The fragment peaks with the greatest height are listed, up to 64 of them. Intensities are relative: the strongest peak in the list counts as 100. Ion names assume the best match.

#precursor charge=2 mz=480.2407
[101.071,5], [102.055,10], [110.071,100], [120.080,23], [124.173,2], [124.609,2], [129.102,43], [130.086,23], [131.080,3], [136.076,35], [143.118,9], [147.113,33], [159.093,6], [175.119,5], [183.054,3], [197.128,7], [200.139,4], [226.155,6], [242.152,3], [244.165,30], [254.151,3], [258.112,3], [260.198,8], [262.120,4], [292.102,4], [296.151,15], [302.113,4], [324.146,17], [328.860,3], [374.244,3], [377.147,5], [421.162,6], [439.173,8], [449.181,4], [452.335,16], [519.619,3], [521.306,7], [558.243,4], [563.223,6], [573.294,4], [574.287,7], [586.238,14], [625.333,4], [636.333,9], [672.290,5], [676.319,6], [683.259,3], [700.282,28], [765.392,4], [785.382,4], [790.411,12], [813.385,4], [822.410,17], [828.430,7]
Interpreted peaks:
110.07 imm(H)
120.08 imm(F)
129.10 y1-H2O
130.09 y1-NH3
147.11 y1
159.09 imm(W)
260.20 y2
262.12 int FN
296.15 a2
302.11 int WD
324.15 b2
374.24 y3
377.15 int DFN
421.16 b3-H2O
439.17 b3
449.18 int WDF
521.31 y4
558.24 a4
563.22 int WDFN
586.24 b4
636.33 y5
672.29 a5
683.26 b5-NH3
700.28 b5
822.41 y6
Top candidate: HWDFNIK
Estimated confidence: firm, 99%
Modified residues: none; Molecular formula: C46H62N12O11; Mass error: +0.8 ppm; Bonds covered: 6 of 6; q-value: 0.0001; From protein: Phospholipase B-like 1 (Plbd1, Q8VCI0); Protein positions: 261-267; Organism: Mus musculus; Residues the ladder does not order: none

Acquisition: Material from Mus musculus was analysed. Digestion protease: trypsin. Mass spectrometer Orbitrap Exploris 480, fragmentation HCD.